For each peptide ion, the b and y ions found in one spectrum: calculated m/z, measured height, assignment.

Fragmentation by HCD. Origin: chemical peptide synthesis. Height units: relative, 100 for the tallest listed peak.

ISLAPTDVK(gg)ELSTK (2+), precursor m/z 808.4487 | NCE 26
> 147.113 2 y1+
> 201.123 10 b2+
> 248.160 2 y2+
> 314.207 20 b3+
> 335.193 5 y3+
> 385.245 22 b4+
> 448.277 3 y4+
> 567.804 1 y9++
> 577.319 4 y5+
> 616.330 72 y10++
> 651.849 26 y11++
> 698.372 1 b7+
> 708.391 10 y12++
> 751.907 11 y13++
> 819.457 5 y6+
> 918.525 4 y7+
> 1033.552 5 y8+
> 1134.600 6 y9+
> 1168.621 2 b10+
> 1231.653 100 y10+
> 1281.705 1 b11+
> 1302.690 11 y11+
> 1415.774 3 y12+

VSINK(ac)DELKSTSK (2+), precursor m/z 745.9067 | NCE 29
> 147.113 20 y1+
> 187.108 23 b2+
> 234.145 25 y2+
> 300.192 3 b3+
> 335.193 15 y3+
> 414.235 8 b4+
> 422.225 40 y4+
> 539.293 16 y9++
> 550.320 24 y5+
> 584.340 11 b5+
> 596.314 87 y10++
> 652.856 93 y11++
> 663.404 21 y6+
> 696.372 100 y12++
> 699.367 8 b6+
> 792.446 25 y7+
> 828.410 4 b7+
> 907.473 74 y8+
> 941.494 4 b8+
> 1077.579 39 y9+
> 1156.621 7 b10+
> 1191.622 70 y10+
> 1257.668 3 b11+
> 1304.706 16 y11+

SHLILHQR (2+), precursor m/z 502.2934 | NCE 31
> 175.119 17 y1+
> 225.098 98 b2+
> 303.178 7 y2+
> 338.182 51 b3+
> 390.248 2 y6++
> 440.236 23 y3+
> 451.266 12 b4+
> 458.777 17 y7++
> 553.320 39 y4+
> 564.350 4 b5+
> 666.405 68 y5+
> 779.489 100 y6+

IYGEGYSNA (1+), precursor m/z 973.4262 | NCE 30
> 204.098 65 y2+
> 277.155 98 b2+
> 291.130 88 y3+
> 334.176 100 b3+
> 454.193 29 y4+
> 463.219 37 b4+
> 511.215 23 y5+
> 520.240 53 b5+
> 683.304 25 b6+
> 697.279 45 y7+
> 770.336 26 b7+

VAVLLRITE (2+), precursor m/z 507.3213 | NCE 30
> 148.060 42 y1+
> 171.113 73 b2+
> 249.108 12 y2+
> 270.181 34 b3+
> 383.265 7 b4+
> 518.293 19 y4+
> 631.377 71 y5+
> 652.450 6 b6+
> 744.461 100 y6+
> 765.535 8 b7+
> 843.530 100 y7+
> 914.567 40 y8+

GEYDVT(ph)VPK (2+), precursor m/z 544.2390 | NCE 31
> 147.113 33 y1+
> 187.071 73 b2+
> 244.166 100 y2+
> 343.234 16 y3+
> 350.135 4 b3+
> 451.207 20 y7++
> 465.162 5 b4+
> 524.248 5 y4+
> 564.230 3 b5+
> 623.316 9 y5+
> 738.343 45 y6+
> 901.407 32 y7+

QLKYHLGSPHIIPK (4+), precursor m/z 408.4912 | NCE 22
> 147.113 32 y1+
> 235.670 11 y4++
> 244.166 100 y2+
> 321.199 11 y9+++
> 335.687 11 b5++
> 352.726 26 y6++
> 357.250 42 y3+
> 366.885 16 y10+++
> 387.877 32 b10+++
> 392.229 5 b6++
> 396.242 11 y7++
> 421.240 16 y11+++
> 424.753 58 y8++
> 425.572 16 b11+++
> 463.266 21 b12+++
> 463.938 42 y12+++
> 470.334 53 y4+
> 481.295 42 y9++
> 495.617 11 b13+++
> 501.633 32 y13+++
> 549.825 5 y10++
> 581.312 32 b10++
> 670.367 5 b5+
> 694.396 5 b12++

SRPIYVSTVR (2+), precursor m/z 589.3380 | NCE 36
> 175.119 30 y1+
> 244.140 32 b2+
> 274.187 2 y2+
> 358.708 2 b6++
> 454.277 3 b4+
> 462.267 7 y4+
> 467.771 8 y8++
> 545.822 1 y9++
> 561.336 10 y5+
> 617.341 9 b5+
> 716.409 6 b6+
> 724.399 28 y6+
> 803.441 4 b7+
> 837.483 9 y7+
> 904.489 11 b8+
> 934.536 100 y8+
> 1003.557 5 b9+

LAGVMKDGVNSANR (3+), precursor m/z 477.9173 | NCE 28
> 175.119 2 y1+
> 185.128 22 b2+
> 242.150 7 b3+
> 289.162 2 y2+
> 341.218 1 b4+
> 360.199 3 y3+
> 447.231 8 y4+
> 480.746 13 y9++
> 546.267 31 y10++
> 561.274 17 y5+
> 595.801 5 y11++
> 624.312 100 y12++
> 659.830 57 y13++
> 660.342 35 y6+
> 717.364 13 y7+
> 772.402 2 b8+
> 832.391 27 y8+
> 871.471 1 b9+
> 960.486 8 y9+
> 1091.526 3 y10+

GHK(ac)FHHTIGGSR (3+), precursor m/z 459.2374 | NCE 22
> 175.119 1 y1+
> 195.088 33 b2+
> 364.196 26 y7++
> 365.193 13 b3+
> 376.194 17 y4+
> 393.693 17 b6++
> 432.725 7 y8++
> 444.217 27 b7++
> 489.278 23 y5+
> 500.759 7 b8++
> 506.260 19 y9++
> 512.262 3 b4+
> 557.781 10 b10++
> 590.326 28 y6+
> 591.312 100 y10++
> 601.297 1 b11++
> 649.320 15 b5+
> 727.385 4 y7+
> 786.379 1 b6+

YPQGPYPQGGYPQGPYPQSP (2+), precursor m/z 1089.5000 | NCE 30
> 116.071 3 y1+
> 203.103 14 y2+
> 261.123 6 b2+
> 331.161 4 y3+
> 389.182 5 b3+
> 428.214 100 y4+
> 446.203 4 b4+
> 543.256 30 b5+
> 591.277 5 y5+
> 688.330 6 y6+
> 706.320 28 b6+
> 745.352 15 y7+
> 931.431 19 b8+
> 970.463 34 y9+
> 988.452 6 b9+
> 1045.474 31 b10+
> 1208.537 94 b11+
> 1433.648 24 b13+
> 1472.680 4 y14+
> 1490.670 16 b14+
> 1750.786 20 b16+

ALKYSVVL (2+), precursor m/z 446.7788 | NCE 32
> 132.102 100 y1+
> 185.128 6 b2+
> 231.170 33 y2+
> 313.223 7 b3+
> 381.231 7 b7++
> 476.287 17 b4+
> 563.319 22 b5+
> 662.387 71 b6+
> 708.429 10 y6+
> 761.456 20 b7+

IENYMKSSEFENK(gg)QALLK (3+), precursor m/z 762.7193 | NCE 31
> 147.113 68 y1+
> 243.134 100 b2+
> 260.197 59 y2+
> 357.177 45 b3+
> 373.281 31 y3+
> 407.761 8 y6++
> 444.318 44 y4+
> 464.782 13 y7++
> 520.240 20 b4+
> 529.304 3 y8++
> 572.377 42 y5+
> 602.838 17 y9++
> 651.281 11 b5+
> 710.875 4 y11++
> 754.391 12 y12++
> 779.376 6 b6+
> 814.515 27 y6+
> 818.439 36 y13++
> 857.891 8 b13++
> 866.408 10 b7+
> 883.959 43 y14++
> 928.557 45 y7+
> 953.440 9 b8+
> 965.491 34 y15++
> 1013.981 25 b16++
> 1022.512 73 y16++
> 1057.600 30 y8+
> 1070.523 6 b17++
> 1082.482 19 b9+
> 1087.033 40 y17++
> 1204.668 15 y9+
> 1229.551 5 b10+
> 1358.593 4 b11+
> 1420.743 11 y11+
> 1472.636 4 b12+
> 1507.775 20 y12+
> 1635.870 4 y13+

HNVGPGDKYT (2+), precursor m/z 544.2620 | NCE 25
> 120.066 13 y1+
> 252.109 28 b2+
> 283.129 25 y2+
> 351.178 15 b3+
> 403.201 4 b8++
> 408.199 11 b4+
> 411.224 7 y3+
> 475.733 41 y9++
> 484.733 100 b9++
> 505.252 3 b5+
> 526.251 15 y4+
> 562.273 5 b6+
> 677.300 27 b7+
> 680.325 6 y6+
> 737.346 17 y7+
> 805.395 26 b8+
> 836.415 15 y8+
> 950.458 19 y9+
> 968.458 6 b9+